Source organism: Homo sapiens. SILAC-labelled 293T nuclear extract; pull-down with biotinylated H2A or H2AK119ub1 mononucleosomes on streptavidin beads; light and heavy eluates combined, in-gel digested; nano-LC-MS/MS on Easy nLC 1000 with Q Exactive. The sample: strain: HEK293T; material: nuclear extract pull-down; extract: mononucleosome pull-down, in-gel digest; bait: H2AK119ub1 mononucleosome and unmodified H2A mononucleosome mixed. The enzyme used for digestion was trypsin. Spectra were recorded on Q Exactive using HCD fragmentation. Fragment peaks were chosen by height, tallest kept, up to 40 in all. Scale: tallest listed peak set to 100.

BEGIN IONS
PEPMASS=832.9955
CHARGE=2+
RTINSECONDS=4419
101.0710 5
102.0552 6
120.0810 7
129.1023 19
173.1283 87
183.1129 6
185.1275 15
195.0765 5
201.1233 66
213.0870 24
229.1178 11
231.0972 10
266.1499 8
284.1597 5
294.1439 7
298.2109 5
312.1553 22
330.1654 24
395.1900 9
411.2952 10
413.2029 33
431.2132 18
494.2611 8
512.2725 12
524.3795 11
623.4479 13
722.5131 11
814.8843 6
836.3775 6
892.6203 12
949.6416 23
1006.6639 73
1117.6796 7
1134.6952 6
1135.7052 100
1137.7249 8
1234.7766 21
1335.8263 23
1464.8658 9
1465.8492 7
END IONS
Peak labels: 185.1275 [y1 +R[+10.0083]], 298.2109 [y2 +L], 411.2952 [y3 +L], 524.3795 [y4 +I], 623.4479 [y5 +V], 722.5131 [y6 +V], 892.6203 [y8 +GL], 949.6416 [y9 +G], 1006.6639 [y10 +G], 1135.7052 [y11 +E], 1234.7766 [y12 +V], 1335.8263 [y13 +T], 1464.8658 [y14 +E], 201.1233 [b2 +TV], 330.1654 [b3 +E], 431.2132 [b4 +T], 183.1129 [b2-H2O], 312.1553 [b3-H2O], 413.2029 [b4-H2O], 512.2725 [b5-H2O], 173.1283 [a2], 213.0870 [internal ET-H2O], 229.1178 [internal VE], 231.0972 [internal ET], 102.0552 [E immonium]
Interpretation: TVETVEGGGLVVILLR[+10.0083] [very strong]
Elemental formula: C68[13C]6H131N15[15N]4O23; Calculated monoisotopic mass: 1663.9748 Da; Mass error: +1.0 ppm; Cleavages seen: 13 of 15; Source protein: RNA cytidine acetyltransferase (NAT10, Q9H0A0); Position in protein: 137-152; Organism: Homo sapiens; Precursor neutral mass: 1663.976 Da